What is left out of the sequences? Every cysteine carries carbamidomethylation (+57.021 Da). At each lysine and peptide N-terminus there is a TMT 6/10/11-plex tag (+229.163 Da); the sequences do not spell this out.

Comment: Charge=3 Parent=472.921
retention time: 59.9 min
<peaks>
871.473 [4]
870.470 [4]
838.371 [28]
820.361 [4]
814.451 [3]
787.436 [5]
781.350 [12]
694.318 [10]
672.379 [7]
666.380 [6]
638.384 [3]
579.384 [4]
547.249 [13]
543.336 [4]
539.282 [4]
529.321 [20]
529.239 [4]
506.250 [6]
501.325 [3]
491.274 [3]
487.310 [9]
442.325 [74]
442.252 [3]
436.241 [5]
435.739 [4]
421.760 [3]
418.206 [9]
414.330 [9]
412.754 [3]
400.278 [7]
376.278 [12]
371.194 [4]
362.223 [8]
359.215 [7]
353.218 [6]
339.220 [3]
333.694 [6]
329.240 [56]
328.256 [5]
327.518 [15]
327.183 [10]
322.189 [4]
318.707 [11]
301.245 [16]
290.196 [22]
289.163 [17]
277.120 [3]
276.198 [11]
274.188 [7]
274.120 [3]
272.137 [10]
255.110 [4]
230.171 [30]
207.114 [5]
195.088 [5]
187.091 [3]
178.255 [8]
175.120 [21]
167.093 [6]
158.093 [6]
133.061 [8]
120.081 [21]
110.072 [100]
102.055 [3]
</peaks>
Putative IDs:
1) VIHGSFEENR - 0.99
PTMs: only the fixed ones
Formula: C59[13C]4H98N17[15N]O19
Monoisotopic mass: 1415.7360 Da
Bonds covered: 9 of 9
Protein: Methyl-accepting chemotaxis sensory transducer (Dhaf_3774, B8FRN0)
Protein positions: 58-67
Fragment matches: immonium E = 102.055; immonium H = 110.072; immonium F = 120.081; y1-NH3+ = 158.093; internal HG-CO = 167.093; y1+ = 175.120; internal HG = 195.088; whole tag = 230.171; y2-NH3+ = 272.137; internal FE = 277.120; y2+ = 289.163; b3++ = 290.196; a1+ = 301.245; b4++ = 318.707; b1+ = 329.240; b5-H2O++ = 353.218; b5++ = 362.223; a2+ = 414.330; y3+ = 418.206; b2+ = 442.325; b7-H2O++ = 491.274; y4-H2O+ = 529.239; y4+ = 547.249; b3+ = 579.384; y5+ = 694.318; y6+ = 781.350; y7-H2O+ = 820.361; y7+ = 838.371

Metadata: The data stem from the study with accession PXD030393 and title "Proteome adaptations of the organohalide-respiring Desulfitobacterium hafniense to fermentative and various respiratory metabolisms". This sample is of Desulfitobacterium hafniense DCB-2 origin. Recorded for this sample: strain: DCB-2; material: cells; extract: OFF-Gel peptide fraction; fraction: 04. Digestion was done with trypsin. Instrument: Orbitrap Fusion Lumos, HCD.